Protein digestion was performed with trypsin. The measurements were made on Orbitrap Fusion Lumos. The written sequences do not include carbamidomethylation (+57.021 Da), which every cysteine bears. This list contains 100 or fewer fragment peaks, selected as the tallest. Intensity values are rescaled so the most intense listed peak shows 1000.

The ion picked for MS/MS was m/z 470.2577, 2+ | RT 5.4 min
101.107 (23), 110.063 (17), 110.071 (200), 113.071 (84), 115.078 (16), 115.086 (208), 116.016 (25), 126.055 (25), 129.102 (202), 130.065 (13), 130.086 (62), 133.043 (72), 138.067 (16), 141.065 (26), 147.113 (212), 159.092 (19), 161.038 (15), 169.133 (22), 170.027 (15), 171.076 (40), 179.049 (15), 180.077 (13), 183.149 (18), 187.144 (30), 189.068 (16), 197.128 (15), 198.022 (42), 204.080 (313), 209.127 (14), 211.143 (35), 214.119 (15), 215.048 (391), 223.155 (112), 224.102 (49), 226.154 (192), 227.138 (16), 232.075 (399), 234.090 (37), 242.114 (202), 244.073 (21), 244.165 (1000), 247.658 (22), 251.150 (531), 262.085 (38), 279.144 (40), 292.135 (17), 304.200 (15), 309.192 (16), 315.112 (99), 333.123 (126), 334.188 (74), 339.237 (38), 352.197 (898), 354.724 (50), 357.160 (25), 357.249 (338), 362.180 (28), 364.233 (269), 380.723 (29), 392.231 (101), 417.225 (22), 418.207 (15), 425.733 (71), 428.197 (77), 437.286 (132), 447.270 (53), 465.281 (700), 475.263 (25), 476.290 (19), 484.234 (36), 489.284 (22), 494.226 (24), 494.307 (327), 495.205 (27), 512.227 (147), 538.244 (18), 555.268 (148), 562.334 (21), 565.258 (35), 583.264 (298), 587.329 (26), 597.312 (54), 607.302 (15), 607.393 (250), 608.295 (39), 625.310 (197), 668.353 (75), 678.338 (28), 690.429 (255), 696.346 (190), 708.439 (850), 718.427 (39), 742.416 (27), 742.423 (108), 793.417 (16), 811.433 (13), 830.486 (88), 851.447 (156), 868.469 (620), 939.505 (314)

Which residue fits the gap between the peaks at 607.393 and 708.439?
Delta = 101.046; match: threonine (T) (residue mass 101.048).

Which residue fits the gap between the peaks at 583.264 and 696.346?
Difference 113.082, in line with leucine or isoleucine (L/I) (residue mass 113.084).

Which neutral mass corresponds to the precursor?
It comes to 938.501 Da, via (m/z − 1.00728) × 2.

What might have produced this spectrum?
ACTIHLPK, very high, 99%

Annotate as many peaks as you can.
147.113: y1; 244.165: y2; 357.249: y3; 494.307: y4; 247.658: y4++; 607.393: y5; 304.200: y5++; 708.439: y6; 354.724: y6++; 868.469: y7; 232.075: b2; 333.123: b3; 583.264: b5; 292.135: b5++; 696.346: b6; 129.102: y1-H2O; 130.086: y1-NH3; 226.154: y2-H2O; 227.138: y2-NH3; 339.237: y3-H2O; 690.429: y6-H2O; 851.447: y7-NH3; 425.733: y7-H2O++; 315.112: b3-H2O; 428.197: b4-H2O; 565.258: b5-H2O; 678.338: b6-H2O; 204.080: a2; 555.268: a5; 668.353: a6; 939.505: p; 183.149: internal LP-CO; 211.143: internal LP; 223.155: internal IH-CO; 234.090: internal CT-CO; 244.073: internal CT-H2O; 251.150: internal IH; 262.085: internal CT; 334.188: internal TIH-H2O; 352.197: internal TIH; 364.233: internal IHL; 465.281: internal TIHL; 512.227: internal CTIH; 101.107: immonium K; 110.071: immonium H; 133.043: immonium C(cam)